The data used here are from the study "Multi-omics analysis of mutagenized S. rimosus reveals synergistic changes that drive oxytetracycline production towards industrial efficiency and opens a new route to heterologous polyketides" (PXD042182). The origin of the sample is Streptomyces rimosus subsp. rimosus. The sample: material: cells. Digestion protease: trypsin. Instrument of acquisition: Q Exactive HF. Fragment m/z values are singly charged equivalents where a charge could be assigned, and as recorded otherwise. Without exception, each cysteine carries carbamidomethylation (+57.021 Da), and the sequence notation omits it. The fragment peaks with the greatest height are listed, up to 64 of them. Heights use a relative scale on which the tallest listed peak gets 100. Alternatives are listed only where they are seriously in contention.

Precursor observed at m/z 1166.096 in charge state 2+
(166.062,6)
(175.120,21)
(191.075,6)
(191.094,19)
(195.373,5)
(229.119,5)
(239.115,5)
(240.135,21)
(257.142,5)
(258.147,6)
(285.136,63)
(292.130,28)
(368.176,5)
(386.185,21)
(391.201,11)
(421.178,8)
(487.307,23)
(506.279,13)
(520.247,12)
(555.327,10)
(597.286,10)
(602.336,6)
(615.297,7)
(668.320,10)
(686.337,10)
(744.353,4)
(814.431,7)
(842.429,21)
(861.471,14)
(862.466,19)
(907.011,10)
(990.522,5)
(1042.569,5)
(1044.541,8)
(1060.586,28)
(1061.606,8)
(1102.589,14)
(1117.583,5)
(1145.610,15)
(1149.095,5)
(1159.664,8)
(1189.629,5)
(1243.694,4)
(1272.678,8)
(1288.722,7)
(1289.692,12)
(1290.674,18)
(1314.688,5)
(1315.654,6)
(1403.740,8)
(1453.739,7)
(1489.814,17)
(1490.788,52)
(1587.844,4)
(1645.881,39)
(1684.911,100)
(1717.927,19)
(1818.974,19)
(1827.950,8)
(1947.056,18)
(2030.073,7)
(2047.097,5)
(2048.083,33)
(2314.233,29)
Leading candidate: FHTQTAGVSLTAQQPYNNVVR
Probability: 0.90
Lower-ranked matches: nothing close
Modifications: none
Formula: C102H159N31O32
Monoisotopic mass: 2330.1767 Da
Explained intensity: 33%
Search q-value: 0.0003
Source protein: Methylmalonyl-CoA mutase (scpA2, A0ABY3YYR0)
Residues: 319-339
Neutral mass: 2330.177 Da
Residues the ladder does not order: F1-H2, Q4-T5, G7-V8, S9-L10, T11-A12, P15-N17, N18-V20
Assignments: 285.136 [b2] | 1645.881 [y15] | 487.307 [y4] | 386.185 [b3] | 842.429 [b8] | 175.120 [y1] | 1489.814 [y13] | 861.471 [y7] | 1289.692 [y11] | 597.286 [b5-H2O] | 668.320 [b6-H2O] | 686.337 [b6] | 615.297 [b5] | 1453.739 [b14-NH3] | 2030.073 [y19-NH3] | 814.431 [y15-H2O^2+] | 257.142 [a2] | 2047.097 [y19] | 1117.583 [y9] | 368.176 [b3-H2O]